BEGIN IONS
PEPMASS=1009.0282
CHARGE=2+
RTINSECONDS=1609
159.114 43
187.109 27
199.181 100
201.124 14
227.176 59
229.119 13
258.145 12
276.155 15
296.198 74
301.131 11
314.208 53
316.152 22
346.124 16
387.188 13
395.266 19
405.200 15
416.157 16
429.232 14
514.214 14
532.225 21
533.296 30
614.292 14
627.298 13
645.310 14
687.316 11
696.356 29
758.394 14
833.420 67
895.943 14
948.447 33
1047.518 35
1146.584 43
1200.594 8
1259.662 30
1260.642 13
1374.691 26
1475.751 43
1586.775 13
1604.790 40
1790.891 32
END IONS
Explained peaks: y2 = 276.16; y3 = 405.20; y4 = 533.30; y5 = 696.36; y6 = 833.42; y7 = 948.45; y8 = 1047.52; y9 = 1146.58; y10 = 1259.66; y11 = 1374.69; y12 = 1475.75; y13 = 1604.79; y15 = 1790.89; y15++ = 895.94; b2 = 227.18; b3 = 314.21; b7 = 758.39; y2-H2O = 258.15; y3-H2O = 387.19; y13-H2O = 1586.78; b3-H2O = 296.20; b4-H2O = 395.27; a2 = 199.18; int. SV-CO = 159.11; int. SV = 187.11; int. IS = 201.12; int. VE = 229.12; int. HY = 301.13; int. SVE = 316.15; int. ETD = 346.12; int. DHY = 416.16
Peptide: LISVETDIVVDHYKEEK (firm, 99%)
Modifications: none
Monoisotopic mass: 2016.0415 Da
Explained intensity: 89%
Bonds covered: 14 of 16
Protein match: Heat shock protein 75 kDa, mitochondrial (TRAP1, Q12931)
Location: 547-563
Taxon: Homo sapiens

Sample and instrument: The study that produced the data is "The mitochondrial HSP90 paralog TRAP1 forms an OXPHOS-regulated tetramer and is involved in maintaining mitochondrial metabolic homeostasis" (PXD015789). Organism(s): Homo sapiens. Recorded for this sample: strain: HEK293T; material: mitochondrial lysate pull-down; treatment: bait: TRAP1 E115A/R402A (low ATPase). The proteins had been digested by trypsin. Run on Q Exactive, fragmented with HCD.